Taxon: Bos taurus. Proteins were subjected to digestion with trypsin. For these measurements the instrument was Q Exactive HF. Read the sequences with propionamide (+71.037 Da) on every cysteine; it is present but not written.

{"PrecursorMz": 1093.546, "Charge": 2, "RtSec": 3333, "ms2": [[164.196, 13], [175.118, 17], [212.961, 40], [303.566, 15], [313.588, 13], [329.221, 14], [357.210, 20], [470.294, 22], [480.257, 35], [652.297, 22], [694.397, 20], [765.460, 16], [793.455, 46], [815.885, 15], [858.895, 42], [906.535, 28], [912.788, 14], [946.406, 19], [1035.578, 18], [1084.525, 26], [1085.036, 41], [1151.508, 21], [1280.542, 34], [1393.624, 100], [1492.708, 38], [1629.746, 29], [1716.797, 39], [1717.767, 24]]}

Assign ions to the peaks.
y1 +R	175.118
y4 +AAY	480.257
y6 +GD	652.297
y10	1151.508
y11 +E	1280.542
y12 +L	1393.624
y13 +V	1492.708
y14 +H	1629.746
y15 +S	1716.797
y15++	858.895
b4	357.210
b5 +I	470.294
b7 +SH	694.397
b8 +V	793.455
b9 +L	906.535
b10 +E	1035.578
a8	765.460
parent-H2O++	1084.525
parent-NH3++	1085.036

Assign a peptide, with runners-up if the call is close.
SVGLISHVLEQNQEGDAAYR
Certainty: 0.99
Next best: n/a

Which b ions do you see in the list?
b4, b5, b7, b8, b9 and b10.